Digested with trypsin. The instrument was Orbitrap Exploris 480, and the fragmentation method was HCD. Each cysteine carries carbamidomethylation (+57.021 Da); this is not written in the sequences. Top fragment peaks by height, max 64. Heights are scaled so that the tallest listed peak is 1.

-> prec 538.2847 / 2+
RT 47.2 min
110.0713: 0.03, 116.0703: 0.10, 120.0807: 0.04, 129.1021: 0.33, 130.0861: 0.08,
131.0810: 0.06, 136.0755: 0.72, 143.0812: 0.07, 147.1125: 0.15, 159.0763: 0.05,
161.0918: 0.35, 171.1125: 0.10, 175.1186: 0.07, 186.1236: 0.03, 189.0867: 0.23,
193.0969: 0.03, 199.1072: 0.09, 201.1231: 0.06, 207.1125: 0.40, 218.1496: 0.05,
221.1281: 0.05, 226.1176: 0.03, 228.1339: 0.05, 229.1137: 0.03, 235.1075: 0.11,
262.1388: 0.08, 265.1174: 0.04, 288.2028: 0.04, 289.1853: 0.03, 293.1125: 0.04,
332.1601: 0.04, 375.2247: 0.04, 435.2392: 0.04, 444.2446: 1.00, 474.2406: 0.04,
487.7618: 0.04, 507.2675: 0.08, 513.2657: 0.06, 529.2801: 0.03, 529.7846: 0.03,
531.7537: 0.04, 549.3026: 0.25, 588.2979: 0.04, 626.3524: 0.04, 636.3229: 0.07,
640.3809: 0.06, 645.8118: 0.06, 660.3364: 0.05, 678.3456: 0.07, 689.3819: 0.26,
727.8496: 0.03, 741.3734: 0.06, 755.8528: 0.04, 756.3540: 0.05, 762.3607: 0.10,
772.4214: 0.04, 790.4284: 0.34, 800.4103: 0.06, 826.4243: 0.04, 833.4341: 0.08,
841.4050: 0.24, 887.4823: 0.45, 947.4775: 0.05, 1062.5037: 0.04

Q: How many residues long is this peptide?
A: It contains 10 residues.

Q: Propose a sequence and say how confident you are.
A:
  TSPTSNLLDK, 99%

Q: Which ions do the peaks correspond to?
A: y1-H2O 129.1021; y1-NH3 130.0861; y1 147.1125; a2 161.0918; int(PT-CO) 171.1125; b2 189.0867; int(PT) 199.1072; int(NL) 228.1339; y2 262.1388; y3 375.2247; y8-H2O++ 435.2392; y8++ 444.2446; y9++ 487.7618; int(PTSNL) 513.2657; prec-H2O++ 529.2801; prec-H2O++ isotope 529.7846; int(PTSNLL) 626.3524; y6 689.3819; y7-H2O 772.4214; y7 790.4284; y8 887.4823

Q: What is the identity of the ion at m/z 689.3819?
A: The identity of the m/z 689.3819 peak is y6: the last 6 residues (SNLLDK), charge 1+.